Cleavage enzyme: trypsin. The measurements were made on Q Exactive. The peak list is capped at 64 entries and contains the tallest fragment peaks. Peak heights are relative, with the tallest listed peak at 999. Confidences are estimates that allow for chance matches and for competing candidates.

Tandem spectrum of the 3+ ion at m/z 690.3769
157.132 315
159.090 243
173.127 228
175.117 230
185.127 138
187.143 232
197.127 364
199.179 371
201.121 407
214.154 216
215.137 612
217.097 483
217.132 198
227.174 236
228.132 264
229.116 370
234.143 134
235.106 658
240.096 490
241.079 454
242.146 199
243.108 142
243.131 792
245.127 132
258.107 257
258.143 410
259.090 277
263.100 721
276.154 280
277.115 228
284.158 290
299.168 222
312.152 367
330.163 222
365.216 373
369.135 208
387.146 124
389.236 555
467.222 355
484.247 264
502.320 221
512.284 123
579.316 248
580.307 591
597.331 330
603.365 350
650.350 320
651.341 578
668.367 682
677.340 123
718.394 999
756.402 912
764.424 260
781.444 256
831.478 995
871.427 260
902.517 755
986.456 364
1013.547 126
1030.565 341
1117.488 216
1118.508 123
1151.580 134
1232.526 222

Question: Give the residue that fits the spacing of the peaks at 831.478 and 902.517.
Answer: Gap 71.039: alanine (A), residue mass 71.037.

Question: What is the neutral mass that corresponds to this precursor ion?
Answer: That works out to 2068.109 Da: (m/z − 1.00728) × 3.

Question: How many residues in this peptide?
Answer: Length: 18 residues.

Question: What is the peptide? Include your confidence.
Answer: QIQNLALEEQAIDTILEK (secure)

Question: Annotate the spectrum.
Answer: 157.132 [internal LA-CO], 185.127 [internal LA], 187.143 [internal TI-CO], 197.127 [internal TI-H2O], 199.179 [internal IL-CO], 201.121 [internal ID-CO], 214.154 [a2], 215.137 [internal TI], 227.174 [internal IL], 228.132 [internal NL], 229.116 [internal ID], 240.096 [internal EQ-H2O], 241.079 [internal EE-H2O], 242.146 [b2], 243.108 [internal QN], 243.131 [internal LE], 258.107 [internal EQ], 258.143 [y2-H2O], 259.090 [internal EE], 276.154 [y2], 299.168 [internal NLA], 312.152 [internal IDT-H2O], 330.163 [internal IDT], 369.135 [internal EEQ-H2O], 387.146 [internal EEQ], 389.236 [y3], 467.222 [b4-NH3], 484.247 [b4], 502.320 [y4], 579.316 [b5-H2O], 580.307 [y10^2], 597.331 [b5], 603.365 [y5], 650.350 [b6-H2O], 651.341 [b6-NH3], 668.367 [b6], 718.394 [y6], 764.424 [b7-NH3], 781.444 [b7], 831.478 [y7], 902.517 [y8], 1013.547 [y9-NH3], 1030.565 [y9]

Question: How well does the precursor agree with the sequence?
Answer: A theoretical m/z of 690.3757 puts the error at +1.8 ppm.

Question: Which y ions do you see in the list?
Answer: y2, y3, y4, y5, y6, y7, y8, y9 and y10.